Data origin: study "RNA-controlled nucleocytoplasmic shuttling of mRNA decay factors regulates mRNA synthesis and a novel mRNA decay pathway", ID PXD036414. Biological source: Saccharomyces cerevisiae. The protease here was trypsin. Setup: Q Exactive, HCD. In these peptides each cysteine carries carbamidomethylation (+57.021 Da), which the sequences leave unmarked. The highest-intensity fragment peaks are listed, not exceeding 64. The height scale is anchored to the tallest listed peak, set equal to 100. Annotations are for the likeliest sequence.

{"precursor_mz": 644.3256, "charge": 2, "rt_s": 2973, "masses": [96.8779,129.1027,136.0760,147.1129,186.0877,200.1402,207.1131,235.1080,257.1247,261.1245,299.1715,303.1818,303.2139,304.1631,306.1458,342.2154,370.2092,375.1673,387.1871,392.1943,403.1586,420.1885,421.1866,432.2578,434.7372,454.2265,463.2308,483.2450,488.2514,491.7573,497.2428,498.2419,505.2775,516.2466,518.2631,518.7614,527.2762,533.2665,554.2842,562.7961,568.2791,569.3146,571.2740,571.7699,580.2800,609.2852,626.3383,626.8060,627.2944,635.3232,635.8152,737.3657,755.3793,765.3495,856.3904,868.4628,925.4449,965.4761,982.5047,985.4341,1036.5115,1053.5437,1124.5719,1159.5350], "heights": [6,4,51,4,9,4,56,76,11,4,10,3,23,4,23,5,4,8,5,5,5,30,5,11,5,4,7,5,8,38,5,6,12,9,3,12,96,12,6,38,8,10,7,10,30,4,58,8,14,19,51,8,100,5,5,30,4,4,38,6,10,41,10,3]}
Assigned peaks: 147.11 [y(1)], 303.21 [y(2)], 432.26 [y(3)], 569.31 [y(4)], 626.34 [y(5)], 755.38 [y(6)], 868.46 [y(7)], 434.74 [y(7)++], 982.50 [y(8)], 491.76 [y(8)++], 1053.54 [y(9)], 527.28 [y(9)++], 1124.57 [y(10)], 562.80 [y(10)++], 235.11 [b(2)], 306.15 [b(3)], 420.19 [b(4)], 533.27 [b(5)], 856.39 [b(8)], 985.43 [b(9)], 571.27 [b(10)++], 129.10 [y(1)-H2O], 737.37 [y(6)-H2O], 965.48 [y(8)-NH3], 483.25 [y(8)-NH3++], 1036.51 [y(9)-NH3], 518.76 [y(9)-NH3++], 554.28 [y(10)-NH3++], 403.16 [b(4)-NH3], 516.25 [b(5)-NH3], 207.11 [a(2)], 392.19 [a(4)], 505.28 [a(5)], 635.32 [p-H2O++], 635.82 [p-NH3++], 186.09 [int. AN], 257.12 [int. AAN], 299.17 [int. ANI], 370.21 [int. AANI], 136.08 [imm. Y]
ID: YAANIEGHERK (0.99)
Modifications: none | Molecular formula: C55H86N18O18 | Theoretical neutral mass: 1286.6367 Da | Explained intensity: 85% | Cleavages seen: 10 of 10 | Protein match: 5'-3' exoribonuclease 1 (XRN1, P22147) | Location: 1130-1140 | Species: Saccharomyces cerevisiae | Order not shown by the fragments: none